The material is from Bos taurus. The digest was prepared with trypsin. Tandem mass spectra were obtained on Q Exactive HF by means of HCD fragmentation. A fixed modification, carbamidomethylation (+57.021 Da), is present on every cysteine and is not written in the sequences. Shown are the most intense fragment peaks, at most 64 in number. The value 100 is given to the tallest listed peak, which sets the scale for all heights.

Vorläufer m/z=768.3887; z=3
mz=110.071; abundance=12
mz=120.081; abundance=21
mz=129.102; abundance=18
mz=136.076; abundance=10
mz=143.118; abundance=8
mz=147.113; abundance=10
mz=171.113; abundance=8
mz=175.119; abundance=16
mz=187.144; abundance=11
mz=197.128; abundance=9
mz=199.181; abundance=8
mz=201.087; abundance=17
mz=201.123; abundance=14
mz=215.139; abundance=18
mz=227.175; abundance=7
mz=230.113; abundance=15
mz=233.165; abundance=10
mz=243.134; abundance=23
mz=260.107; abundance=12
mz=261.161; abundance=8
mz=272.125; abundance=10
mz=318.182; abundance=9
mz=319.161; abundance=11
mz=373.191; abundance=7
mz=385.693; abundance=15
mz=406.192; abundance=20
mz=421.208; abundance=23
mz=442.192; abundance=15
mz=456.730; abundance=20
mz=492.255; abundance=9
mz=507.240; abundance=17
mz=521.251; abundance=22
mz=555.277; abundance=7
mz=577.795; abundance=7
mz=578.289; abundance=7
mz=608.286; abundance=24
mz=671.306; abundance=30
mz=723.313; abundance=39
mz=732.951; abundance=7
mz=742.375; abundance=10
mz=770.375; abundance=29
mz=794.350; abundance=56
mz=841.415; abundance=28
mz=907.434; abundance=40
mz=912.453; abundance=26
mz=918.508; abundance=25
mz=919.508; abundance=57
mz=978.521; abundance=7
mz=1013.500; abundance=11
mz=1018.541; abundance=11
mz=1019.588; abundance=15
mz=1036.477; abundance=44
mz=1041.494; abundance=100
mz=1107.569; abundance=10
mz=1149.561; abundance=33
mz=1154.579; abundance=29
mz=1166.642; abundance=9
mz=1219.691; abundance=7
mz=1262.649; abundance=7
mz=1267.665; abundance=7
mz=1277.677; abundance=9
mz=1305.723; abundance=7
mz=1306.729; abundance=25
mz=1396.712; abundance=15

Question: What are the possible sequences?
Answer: AREDAQVAAEILEIADTTSGDK - very strong

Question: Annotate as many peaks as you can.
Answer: 129.10 = y1-H2O, 143.12 = VA-CO internal, 147.11 = y1, 171.11 = VA internal, 199.18 = IL-CO internal, 201.09 = AE internal, 215.14 = EI-CO internal, 227.18 = IL internal, 243.13 = EI internal, 272.13 = AAE internal, 319.16 = y3, 385.69 = b7^2, 406.19 = y4, 421.21 = b8^2, 456.73 = b9^2, 507.24 = y5, 521.25 = b10^2, 577.80 = b11^2, 608.29 = y6, 671.31 = b6, 723.31 = y7, 770.38 = b7, 794.35 = y8, 841.42 = b8, 907.43 = y9, 912.45 = b9, 1013.50 = a10, 1036.48 = y10, 1041.49 = b10, 1149.56 = y11, 1154.58 = b11, 1262.65 = y12, 1267.67 = b12, 1396.71 = b13

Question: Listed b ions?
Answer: b6, b7, b8, b9, b10, b11, b12 and b13.

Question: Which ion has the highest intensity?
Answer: That's b10 at m/z 1041.494, in other words the first 10 residues (AREDAQVAAE), charge 1+.

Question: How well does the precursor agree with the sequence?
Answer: The calculated m/z is 768.3836, so the error is +6.7 ppm.